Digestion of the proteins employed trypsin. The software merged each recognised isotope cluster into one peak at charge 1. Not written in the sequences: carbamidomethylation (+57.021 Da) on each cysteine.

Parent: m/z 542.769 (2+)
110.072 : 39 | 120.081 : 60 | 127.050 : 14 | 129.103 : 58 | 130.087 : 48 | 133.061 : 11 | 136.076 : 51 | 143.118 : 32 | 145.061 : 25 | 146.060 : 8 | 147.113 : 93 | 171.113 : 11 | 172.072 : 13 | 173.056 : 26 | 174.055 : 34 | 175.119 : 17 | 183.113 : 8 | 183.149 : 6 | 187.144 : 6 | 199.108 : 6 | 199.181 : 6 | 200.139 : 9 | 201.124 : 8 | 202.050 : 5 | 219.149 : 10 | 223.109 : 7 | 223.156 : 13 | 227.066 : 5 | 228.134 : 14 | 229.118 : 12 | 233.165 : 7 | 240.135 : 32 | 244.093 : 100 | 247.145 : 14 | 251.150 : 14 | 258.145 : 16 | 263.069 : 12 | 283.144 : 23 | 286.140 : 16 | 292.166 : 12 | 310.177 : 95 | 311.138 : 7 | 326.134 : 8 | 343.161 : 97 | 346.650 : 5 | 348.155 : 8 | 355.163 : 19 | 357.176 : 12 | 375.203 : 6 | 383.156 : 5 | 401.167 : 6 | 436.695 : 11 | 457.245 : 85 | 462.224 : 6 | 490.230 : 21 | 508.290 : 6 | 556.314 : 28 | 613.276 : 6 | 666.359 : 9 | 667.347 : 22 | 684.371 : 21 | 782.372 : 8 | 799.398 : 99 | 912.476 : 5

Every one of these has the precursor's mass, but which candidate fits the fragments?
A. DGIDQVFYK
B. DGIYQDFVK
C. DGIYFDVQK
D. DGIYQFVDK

Chosen: A (DGIDQVFYK). Looking at matched b and y ions, we get 10 for A, 5 for B, 5 for C and 5 for D.

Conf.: 99%
Peak annotations: imm(F) at 120.08; y1-H2O at 129.10; y1-NH3 at 130.09; imm(Y) at 136.08; int(GI-CO) at 143.12; a2 at 145.06; y1 at 147.11; int(GI) at 171.11; b2 at 173.06; int(QV-CO) at 200.14; int(ID-CO) at 201.12; int(VF-CO) at 219.15; int(QV) at 228.13; int(ID) at 229.12; int(DQ) at 244.09; int(VF) at 247.15; a3 at 258.15; int(FY-CO) at 283.14; b3 at 286.14; y2-H2O at 292.17; y2 at 310.18; int(FY) at 311.14; int(DQV) at 343.16; int(IDQ) at 357.18; int(QVF) at 375.20; b4-H2O at 383.16; b4 at 401.17; y3 at 457.25; int(DQVF) at 490.23; y4 at 556.31; y5-NH3 at 667.35; y5 at 684.37; y6-NH3 at 782.37; y6 at 799.40; y7 at 912.48